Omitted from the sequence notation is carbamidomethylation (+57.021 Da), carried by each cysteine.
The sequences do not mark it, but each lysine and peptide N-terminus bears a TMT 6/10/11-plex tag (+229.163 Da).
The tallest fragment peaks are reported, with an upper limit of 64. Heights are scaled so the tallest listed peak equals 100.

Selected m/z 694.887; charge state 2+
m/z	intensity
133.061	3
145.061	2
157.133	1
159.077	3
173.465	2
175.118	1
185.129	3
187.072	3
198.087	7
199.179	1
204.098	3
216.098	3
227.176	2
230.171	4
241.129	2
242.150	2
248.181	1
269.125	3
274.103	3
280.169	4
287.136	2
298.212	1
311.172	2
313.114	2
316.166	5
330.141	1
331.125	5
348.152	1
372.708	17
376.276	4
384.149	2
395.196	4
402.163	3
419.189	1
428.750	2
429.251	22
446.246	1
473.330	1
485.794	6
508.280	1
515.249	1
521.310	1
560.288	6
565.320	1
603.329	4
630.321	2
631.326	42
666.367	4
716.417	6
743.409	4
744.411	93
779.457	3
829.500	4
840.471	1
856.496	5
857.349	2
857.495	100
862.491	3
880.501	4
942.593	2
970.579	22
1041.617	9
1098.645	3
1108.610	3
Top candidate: DTNALLLAGSAN 99%
Matched intensity: 76%
Bond coverage: 10 of 11
Neutral mass: 1387.759 Da
Assigned peaks: 133.061 y1 | 145.061 int. GS | 157.133 int. AL-CO | 159.077 int. SA | 185.129 int. AL | 187.072 y2-NH3 | 198.087 int. TN-H2O | 199.179 int. LL-CO | 204.098 y2 | 216.098 int. TN | 227.176 int. LL | 230.171 tag ion | 242.150 int. LAG | 269.125 int. TNA-H2O | 274.103 y3-NH3 | 287.136 int. TNA | 298.212 int. ALL | 330.141 y4-H2O | 331.125 y4-NH3 | 348.152 y4 | 402.163 y5-NH3 | 419.189 y5 | 446.246 b2 | 515.249 y6-NH3 | 560.288 b3 | 603.329 a4 | 631.326 b4 | 716.417 a5 | 744.411 b5 | 829.500 a6 | 840.471 b6-NH3 | 857.495 b6 | 970.579 b7 | 1041.617 b8 | 1098.645 b9

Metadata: Sample: Chlamydomonas reinhardtii. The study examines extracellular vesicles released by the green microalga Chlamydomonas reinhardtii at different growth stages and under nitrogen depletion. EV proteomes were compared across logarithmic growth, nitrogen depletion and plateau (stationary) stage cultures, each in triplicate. The sample: material: extracellular vesicles from culture medium. The digest was prepared with trypsin. Data were collected with HCD fragmentation on Orbitrap Fusion.